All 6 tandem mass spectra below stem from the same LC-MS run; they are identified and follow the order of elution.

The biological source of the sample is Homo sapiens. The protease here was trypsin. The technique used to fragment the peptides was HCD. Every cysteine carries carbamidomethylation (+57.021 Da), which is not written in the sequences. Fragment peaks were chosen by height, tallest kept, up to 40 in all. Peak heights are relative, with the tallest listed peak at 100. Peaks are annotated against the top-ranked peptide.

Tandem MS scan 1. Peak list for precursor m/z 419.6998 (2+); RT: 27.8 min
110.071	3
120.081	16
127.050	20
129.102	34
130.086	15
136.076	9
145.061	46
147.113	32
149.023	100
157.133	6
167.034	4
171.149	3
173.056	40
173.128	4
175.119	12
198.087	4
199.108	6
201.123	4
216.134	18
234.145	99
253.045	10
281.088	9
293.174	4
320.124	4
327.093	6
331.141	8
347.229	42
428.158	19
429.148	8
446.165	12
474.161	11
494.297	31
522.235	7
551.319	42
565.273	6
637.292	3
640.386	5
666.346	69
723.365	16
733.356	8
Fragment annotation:
120.081: imm F
129.102: y1-H2O
130.086: y1-NH3
145.061: a2
147.113: y1
173.056: b2
173.128: internal IS-CO
201.123: internal IS
216.134: y2-H2O
234.145: y2
320.124: internal N(+0.98)GF
327.093: b4-H2O
347.229: y3
474.161: b5-H2O
494.297: y4
551.319: y5
666.346: y6
723.365: y7
Rank 1: DGN(+0.98)GFISK
Posterior probability: 0.99
Precursor mass error: -2.1 ppm

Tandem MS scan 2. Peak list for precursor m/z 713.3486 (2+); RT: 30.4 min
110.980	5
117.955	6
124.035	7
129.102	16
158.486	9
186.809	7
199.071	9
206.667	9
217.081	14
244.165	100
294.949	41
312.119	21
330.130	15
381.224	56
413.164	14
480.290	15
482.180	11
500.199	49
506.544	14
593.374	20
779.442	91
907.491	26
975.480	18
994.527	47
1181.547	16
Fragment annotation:
129.102: y1-H2O
199.071: internal TD-H2O
217.081: internal TD
244.165: y2
381.224: y3
480.290: y4
593.374: y5
779.442: y7
907.491: y8
994.527: y9
Rank 1: (+43.01)-ATDTSQGELVHPK
Posterior probability: 0.99
Precursor mass error: -4.9 ppm

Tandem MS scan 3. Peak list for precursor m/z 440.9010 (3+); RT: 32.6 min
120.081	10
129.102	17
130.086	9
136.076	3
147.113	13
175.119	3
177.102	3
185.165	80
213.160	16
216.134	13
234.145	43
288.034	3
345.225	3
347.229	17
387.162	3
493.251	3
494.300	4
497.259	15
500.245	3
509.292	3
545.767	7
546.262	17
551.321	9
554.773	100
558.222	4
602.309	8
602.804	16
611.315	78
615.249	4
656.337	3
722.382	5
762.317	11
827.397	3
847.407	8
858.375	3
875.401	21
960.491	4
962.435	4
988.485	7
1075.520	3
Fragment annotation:
120.081: imm F
129.102: y1-H2O
130.086: y1-NH3
147.113: y1
185.165: a2
213.160: b2
216.134: y2-H2O
234.145: y2
347.229: y3
387.162: internal DRD
494.300: y4
497.259: y9++
500.245: internal LDRD
545.767: y10-H2O++
546.262: y10-NH3++
551.321: y5
554.773: y10++
602.309: y11-H2O++
602.804: y11-NH3++
611.315: y11++
656.337: b6
722.382: y7
827.397: b8
Rank 1: VLDRDGNGFISK
Posterior probability: 0.99
Precursor mass error: -1.7 ppm

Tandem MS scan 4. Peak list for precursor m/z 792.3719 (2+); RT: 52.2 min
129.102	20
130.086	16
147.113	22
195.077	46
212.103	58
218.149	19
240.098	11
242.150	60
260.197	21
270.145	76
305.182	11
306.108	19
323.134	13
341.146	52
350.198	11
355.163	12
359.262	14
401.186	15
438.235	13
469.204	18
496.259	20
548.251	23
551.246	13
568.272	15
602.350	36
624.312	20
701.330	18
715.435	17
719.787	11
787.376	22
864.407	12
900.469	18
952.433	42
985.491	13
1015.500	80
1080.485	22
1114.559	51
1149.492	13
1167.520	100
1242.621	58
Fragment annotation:
129.102: y1-H2O
130.086: y1-NH3
147.113: y1
195.077: b2-NH3
212.103: b2
218.149: y2
323.134: b3-H2O
341.146: b3
355.163: internal PEQ
469.204: b4
496.259: y4
551.246: b5-NH3
568.272: b5
624.312: y5
787.376: y6
900.469: y7
1015.500: y8
1114.559: y9
1242.621: y10
Rank 1: NPEQVDLYQFMAK isolated at M+1
Posterior probability: 0.90

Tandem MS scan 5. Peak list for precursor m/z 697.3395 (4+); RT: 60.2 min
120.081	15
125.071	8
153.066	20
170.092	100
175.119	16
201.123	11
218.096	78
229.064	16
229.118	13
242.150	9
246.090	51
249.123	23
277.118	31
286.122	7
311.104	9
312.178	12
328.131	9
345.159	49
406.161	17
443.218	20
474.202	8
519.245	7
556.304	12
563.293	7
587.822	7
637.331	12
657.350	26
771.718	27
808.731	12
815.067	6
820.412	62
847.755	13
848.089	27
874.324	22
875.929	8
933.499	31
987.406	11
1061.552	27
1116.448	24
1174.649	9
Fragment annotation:
120.081: imm F
175.119: y1
201.123: internal VE-CO
218.096: a2
229.064: b2-NH3
229.118: internal VE
242.150: internal QL
246.090: b2
312.178: y2
328.131: b3-NH3
345.159: b3
443.218: y3
474.202: b4
556.304: y4
563.293: internal PSQHI
587.822: y9++
657.350: y5
771.718: y19+++
820.412: y6
847.755: y21+++
848.089: y21+++ isotope
875.929: y14++
933.499: y7
1061.552: y8
1174.649: y9
Rank 1: NMVEPSQHIFDDAQLQIYTLMHR
Posterior probability: 0.99
Precursor mass error: -1.0 ppm

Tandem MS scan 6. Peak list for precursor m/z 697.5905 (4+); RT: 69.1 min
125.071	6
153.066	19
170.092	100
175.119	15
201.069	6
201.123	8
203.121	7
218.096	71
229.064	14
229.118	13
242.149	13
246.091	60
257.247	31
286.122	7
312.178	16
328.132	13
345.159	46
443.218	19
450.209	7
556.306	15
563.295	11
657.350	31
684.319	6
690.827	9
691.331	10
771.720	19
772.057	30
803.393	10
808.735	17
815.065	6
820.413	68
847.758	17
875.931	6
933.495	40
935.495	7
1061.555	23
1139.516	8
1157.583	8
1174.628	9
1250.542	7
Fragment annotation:
175.119: y1
201.123: internal VE-CO
218.096: a2
229.064: b2-NH3
229.118: internal VE
242.149: internal QL
246.091: b2
312.178: y2
328.132: b3-NH3
345.159: b3
443.218: y3
450.209: internal PSQH
556.306: y4
563.295: internal PSQHI
657.350: y5
771.720: y19+++
772.057: y19+++ isotope
803.393: y6-NH3
820.413: y6
847.758: y21+++
875.931: y14++
933.495: y7
1061.555: y8
Rank 1: NMVEPSQHIFDDAQLQIYTLMHR isolated at M+1
Posterior probability: 0.90